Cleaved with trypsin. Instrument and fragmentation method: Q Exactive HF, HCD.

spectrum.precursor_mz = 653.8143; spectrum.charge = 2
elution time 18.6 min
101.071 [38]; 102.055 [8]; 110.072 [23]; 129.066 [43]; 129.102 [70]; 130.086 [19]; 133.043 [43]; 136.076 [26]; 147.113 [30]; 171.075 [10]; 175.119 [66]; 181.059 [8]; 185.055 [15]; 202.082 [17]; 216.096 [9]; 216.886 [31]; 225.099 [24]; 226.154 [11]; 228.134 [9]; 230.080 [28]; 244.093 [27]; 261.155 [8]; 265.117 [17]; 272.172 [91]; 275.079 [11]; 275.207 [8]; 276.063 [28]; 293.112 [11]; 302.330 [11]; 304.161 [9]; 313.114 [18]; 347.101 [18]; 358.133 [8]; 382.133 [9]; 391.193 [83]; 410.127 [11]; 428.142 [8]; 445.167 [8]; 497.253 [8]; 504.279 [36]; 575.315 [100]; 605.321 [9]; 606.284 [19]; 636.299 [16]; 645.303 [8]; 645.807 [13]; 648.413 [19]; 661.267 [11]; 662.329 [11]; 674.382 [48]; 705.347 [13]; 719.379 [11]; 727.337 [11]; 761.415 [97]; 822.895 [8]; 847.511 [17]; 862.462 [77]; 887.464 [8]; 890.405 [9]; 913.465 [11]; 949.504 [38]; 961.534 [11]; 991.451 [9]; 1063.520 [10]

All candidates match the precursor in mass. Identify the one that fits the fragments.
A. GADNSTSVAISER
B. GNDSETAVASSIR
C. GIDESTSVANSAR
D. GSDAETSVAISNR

Option: A; peptide: GADNSTSVAISER.

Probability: 0.99
Peak annotations:
- a2, 101.071
- imm(E), 102.055
- b2, 129.066
- y1, 175.119
- NS internal, 202.082
- a3, 216.096
- b3, 244.093
- y2, 304.161
- b4, 358.133
- y3, 391.193
- b5-NH3, 428.142
- b5, 445.167
- y4, 504.279
- y5, 575.315
- precursor-NH3++, 645.303
- precursor-NH3++ 13C, 645.807
- y6, 674.382
- y7, 761.415
- y8, 862.462
- y9, 949.504